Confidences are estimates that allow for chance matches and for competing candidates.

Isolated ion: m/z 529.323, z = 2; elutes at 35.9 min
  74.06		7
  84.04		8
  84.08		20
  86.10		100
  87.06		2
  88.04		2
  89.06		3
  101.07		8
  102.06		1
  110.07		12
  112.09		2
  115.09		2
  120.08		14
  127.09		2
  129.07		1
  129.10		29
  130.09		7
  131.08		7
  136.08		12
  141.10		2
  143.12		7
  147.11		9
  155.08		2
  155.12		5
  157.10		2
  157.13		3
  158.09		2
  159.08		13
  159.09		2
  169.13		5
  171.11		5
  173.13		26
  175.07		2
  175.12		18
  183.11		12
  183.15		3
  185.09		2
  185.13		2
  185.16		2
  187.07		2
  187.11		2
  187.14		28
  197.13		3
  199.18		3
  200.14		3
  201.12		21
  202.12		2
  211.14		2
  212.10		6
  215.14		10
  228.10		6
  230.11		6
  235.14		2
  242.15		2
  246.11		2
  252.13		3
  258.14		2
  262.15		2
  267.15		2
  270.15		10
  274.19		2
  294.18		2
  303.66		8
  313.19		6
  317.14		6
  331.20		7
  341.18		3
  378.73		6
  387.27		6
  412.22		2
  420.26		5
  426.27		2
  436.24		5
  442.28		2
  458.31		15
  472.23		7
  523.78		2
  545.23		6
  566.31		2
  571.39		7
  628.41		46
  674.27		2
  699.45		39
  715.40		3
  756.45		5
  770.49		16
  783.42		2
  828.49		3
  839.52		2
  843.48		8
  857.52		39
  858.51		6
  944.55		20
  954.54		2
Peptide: LSSAAGLALVR (0.99)
PTMs: none | Monoisotopic mass: 1056.6291 Da | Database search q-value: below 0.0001 | Observed mass: 1056.631 Da | Residues whose order the peaks leave open: none
Peak annotations:
86.10 imm(L/I)
101.07 internal AG-CO
112.09 imm(R-NH3)
129.07 internal AG
131.08 internal SA-CO
143.12 internal GL-CO
157.13 internal LA-CO
158.09 y1-NH3
159.08 internal SA
171.11 internal GL
173.13 a2
175.07 internal SS
175.12 y1
183.11 b2-H2O
185.13 internal LA
201.12 b2
212.10 internal SAA-H2O
228.10 internal SSA-H2O
230.11 internal SAA
242.15 internal AGL
246.11 internal SSA
270.15 b3-H2O
274.19 y2
313.19 internal AAGL
317.14 internal SSAA
341.18 b4-H2O
387.27 y3
412.22 b5-H2O
420.26 y9-H2O^2+
458.31 y4
571.39 y5
628.41 y6
699.45 y7
770.49 y8
857.52 y9
944.55 y10

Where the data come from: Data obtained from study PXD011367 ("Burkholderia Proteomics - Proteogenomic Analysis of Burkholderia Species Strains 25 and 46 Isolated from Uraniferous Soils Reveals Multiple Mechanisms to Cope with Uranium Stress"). The biological material was derived from Burkholderia sp. H5.7(2011). Sample conditions: strain: SRS-46; genome: SAMN08567954; material: cells; treatment: uranyl nitrate; dose: 1000 µM uranium; time: 1 day; medium: 4 M medium with 0.04% yeast extract. Digested with trypsin. Measured on Q Exactive.